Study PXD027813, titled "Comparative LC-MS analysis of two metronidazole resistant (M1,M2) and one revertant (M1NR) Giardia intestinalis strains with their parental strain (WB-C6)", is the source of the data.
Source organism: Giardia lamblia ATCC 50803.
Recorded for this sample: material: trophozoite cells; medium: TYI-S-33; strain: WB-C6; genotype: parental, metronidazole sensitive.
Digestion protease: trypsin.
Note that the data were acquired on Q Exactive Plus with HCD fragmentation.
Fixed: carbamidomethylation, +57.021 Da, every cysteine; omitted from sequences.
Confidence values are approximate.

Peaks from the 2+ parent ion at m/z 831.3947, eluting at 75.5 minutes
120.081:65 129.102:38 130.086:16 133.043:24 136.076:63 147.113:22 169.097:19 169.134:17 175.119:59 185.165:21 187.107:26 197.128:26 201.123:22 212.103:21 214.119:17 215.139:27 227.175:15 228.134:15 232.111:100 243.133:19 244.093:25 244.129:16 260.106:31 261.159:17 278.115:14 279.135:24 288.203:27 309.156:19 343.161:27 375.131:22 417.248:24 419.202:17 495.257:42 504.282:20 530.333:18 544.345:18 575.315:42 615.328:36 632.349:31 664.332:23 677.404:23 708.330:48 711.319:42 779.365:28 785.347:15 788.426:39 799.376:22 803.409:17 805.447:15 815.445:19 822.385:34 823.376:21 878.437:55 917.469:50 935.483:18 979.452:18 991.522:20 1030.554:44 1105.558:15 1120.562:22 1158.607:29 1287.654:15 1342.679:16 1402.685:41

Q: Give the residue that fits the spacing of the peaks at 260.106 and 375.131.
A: The spacing comes out at 115.025. That corresponds to aspartate (D), residue mass 115.027.

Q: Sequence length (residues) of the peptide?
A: A total of 14 residues.

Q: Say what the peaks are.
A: 175.119: y_1, 288.203: y_2, 417.248: y_3, 504.282: y_4, 575.315: y_5, 788.426: y_7, 917.469: y_8, 1030.554: y_9, 1158.607: y_10, 1287.654: y_11, 1402.685: y_12, 260.106: b_2, 375.131: b_3, 133.043: a_1, 232.111: a_2, 822.385: parent-H2O 2+, 343.161: internal ENV

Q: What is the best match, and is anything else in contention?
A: CVDEQLENVASEIR
Chance of being right: 0.99

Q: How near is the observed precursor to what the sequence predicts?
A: Calculated m/z: 831.3936; error: +1.3 ppm.

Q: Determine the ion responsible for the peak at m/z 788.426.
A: Identity of m/z 788.426: y_7 - the last 7 residues (NVASEIR), charge 1+.